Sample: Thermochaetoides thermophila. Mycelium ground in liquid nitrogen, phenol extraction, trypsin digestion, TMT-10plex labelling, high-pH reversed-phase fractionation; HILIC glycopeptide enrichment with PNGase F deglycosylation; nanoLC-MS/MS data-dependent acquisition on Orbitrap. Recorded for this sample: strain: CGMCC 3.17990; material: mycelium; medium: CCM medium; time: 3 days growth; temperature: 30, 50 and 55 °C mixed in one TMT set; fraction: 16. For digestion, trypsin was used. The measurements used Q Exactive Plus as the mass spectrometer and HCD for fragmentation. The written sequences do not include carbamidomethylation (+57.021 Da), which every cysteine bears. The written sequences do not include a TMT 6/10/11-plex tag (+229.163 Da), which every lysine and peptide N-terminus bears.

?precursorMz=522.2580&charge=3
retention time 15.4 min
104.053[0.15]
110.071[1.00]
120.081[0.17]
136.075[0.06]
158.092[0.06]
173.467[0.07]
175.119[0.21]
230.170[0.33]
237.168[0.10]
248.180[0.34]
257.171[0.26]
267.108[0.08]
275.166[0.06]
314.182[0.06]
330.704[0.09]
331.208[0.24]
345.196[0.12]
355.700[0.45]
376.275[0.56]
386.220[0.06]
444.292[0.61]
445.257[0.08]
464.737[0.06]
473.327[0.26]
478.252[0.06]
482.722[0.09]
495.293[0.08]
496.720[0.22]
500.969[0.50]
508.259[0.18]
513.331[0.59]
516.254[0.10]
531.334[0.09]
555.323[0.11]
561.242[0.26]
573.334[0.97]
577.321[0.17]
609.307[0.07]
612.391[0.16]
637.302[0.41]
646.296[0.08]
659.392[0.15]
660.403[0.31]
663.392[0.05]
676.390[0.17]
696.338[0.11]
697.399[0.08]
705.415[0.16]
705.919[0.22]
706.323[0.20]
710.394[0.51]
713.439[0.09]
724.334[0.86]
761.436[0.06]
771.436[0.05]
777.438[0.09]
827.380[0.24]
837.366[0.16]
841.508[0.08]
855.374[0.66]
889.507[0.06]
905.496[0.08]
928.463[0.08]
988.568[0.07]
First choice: DYESMHEIGVR
Assignment confidence: 0.99
PTMs: only the fixed ones
Intensity explained: 61%
Cleavages seen: 10 of 10
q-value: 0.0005
From protein: 40S ribosomal protein s10-like protein (CTHT_0002610, G0RZD8)
Position in protein: 26-36
Organism: Chaetomium thermophilum
Precursor neutral mass: 1563.752 Da
Annotation:
- 104.053: imm M
- 110.071: imm H
- 136.075: imm Y
- 158.092: y1-NH3
- 175.119: y1
- 230.170: intact tag
- 267.108: HE internal
- 314.182: y3-NH3
- 331.208: y3
- 345.196: b1
- 355.700: y6++
- 444.292: y4
- 464.737: y8++
- 496.720: b6++
- 508.259: b2
- 516.254: precursor-H2O+++
- 555.323: y5-H2O
- 561.242: b7++
- 573.334: y5
- 609.307: a3
- 637.302: b3
- 646.296: b9++
- 696.338: a4
- 706.323: b4-H2O
- 710.394: y6
- 724.334: b4
- 827.380: a5
- 837.366: b5-H2O
- 855.374: b5
- 928.463: y8
Likely interfering peptide: M(ox)TVVTQFHK, charge 3, m/z 522.30; its peaks: y1 376.275, b2 478.252, y2 513.331, b3 577.321, y3 660.403, b4 676.390, b5 777.438, y5 889.507, b6 905.496